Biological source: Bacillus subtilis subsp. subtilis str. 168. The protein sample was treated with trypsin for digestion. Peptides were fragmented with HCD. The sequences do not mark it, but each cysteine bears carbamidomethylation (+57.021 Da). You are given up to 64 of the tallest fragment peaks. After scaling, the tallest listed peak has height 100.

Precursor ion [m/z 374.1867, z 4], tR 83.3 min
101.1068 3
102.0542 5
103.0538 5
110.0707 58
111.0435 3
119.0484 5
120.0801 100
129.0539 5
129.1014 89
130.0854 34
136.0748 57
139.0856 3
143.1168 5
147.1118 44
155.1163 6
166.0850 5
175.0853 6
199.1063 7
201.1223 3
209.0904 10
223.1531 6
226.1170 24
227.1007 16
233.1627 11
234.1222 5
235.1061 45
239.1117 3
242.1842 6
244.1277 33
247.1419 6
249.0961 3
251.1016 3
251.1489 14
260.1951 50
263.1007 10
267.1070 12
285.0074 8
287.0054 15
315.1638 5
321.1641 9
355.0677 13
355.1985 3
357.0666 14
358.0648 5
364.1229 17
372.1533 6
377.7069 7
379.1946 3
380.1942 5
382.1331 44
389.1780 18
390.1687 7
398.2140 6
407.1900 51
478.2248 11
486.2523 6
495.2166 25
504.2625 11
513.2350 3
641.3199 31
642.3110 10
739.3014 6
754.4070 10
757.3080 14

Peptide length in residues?
Residue count: 12.

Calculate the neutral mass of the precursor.
M = (m/z − 1.00728) × 4 = 1492.718 Da.

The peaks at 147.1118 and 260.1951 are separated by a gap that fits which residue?
A gap of 113.0833 fits leucine or isoleucine (L/I), residue mass 113.0841.

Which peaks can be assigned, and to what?
147.1118 = y1, 260.1951 = y2, 504.2625 = y4, 641.3199 = y5, 321.1641 = y5 2+, 754.4070 = y6, 377.7069 = y6 2+, 244.1277 = b2, 407.1900 = b3, 478.2248 = b4, 129.1014 = y1-H2O, 130.0854 = y1-NH3, 242.1842 = y2-H2O, 486.2523 = y4-H2O, 226.1170 = b2-H2O, 227.1007 = b2-NH3, 389.1780 = b3-H2O, 101.1068 = a1, 379.1946 = a3, 223.1531 = int(LH-CO), 235.1061 = int(YA), 239.1117 = int(HE-CO), 249.0961 = int(HE-H2O), 251.1489 = int(LH), 263.1007 = int(DF), 267.1070 = int(HE), 364.1229 = int(HED-H2O), 382.1331 = int(HED), 398.2140 = int(FLH), 495.2166 = int(LHED), 102.0542 = E immonium, 110.0707 = H immonium, 120.0801 = F immonium, 136.0748 = Y immonium

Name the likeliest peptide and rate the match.
KDYADFLHEDLK (prob. 0.99)

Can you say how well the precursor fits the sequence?
Compared with the calculated m/z (374.1872), the error amounts to -1.4 ppm.

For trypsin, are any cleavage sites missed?
The missed-cleavage count is 1, with no cut after K1.

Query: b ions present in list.
b2, b3 and b4.

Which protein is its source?
Small ribosomal subunit protein uS3 (rpsC, P21465), residues 26 to 37.